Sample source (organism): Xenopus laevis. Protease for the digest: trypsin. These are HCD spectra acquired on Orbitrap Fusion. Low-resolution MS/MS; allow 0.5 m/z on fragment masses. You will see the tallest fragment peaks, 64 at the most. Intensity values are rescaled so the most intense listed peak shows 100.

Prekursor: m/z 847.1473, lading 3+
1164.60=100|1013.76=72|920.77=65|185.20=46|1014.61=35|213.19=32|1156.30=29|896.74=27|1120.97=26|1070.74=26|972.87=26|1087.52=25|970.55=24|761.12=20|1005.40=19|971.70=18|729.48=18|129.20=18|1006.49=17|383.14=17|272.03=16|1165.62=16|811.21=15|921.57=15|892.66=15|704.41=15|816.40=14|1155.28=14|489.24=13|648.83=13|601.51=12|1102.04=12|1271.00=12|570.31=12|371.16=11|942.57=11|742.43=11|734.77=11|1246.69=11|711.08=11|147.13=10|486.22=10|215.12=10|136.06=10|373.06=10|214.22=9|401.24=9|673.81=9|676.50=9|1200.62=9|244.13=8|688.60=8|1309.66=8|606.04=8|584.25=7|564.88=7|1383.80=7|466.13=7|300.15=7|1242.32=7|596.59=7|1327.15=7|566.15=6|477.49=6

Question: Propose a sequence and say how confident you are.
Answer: VISTLSVGFDHLALDEIKQRGIK, probability 99%

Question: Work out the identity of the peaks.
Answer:
y1-H2O	129.20
y1	147.13
a2	185.20
b2	213.19
b4	401.24
y5 or b6	601.51
y6	729.48
y13^2+ or b21^3+	761.12
y16^2+	920.77
y18^2+	1013.76
y20^2+	1120.97
y21-H2O^2+	1155.28
y21^2+	1164.60
y12	1383.80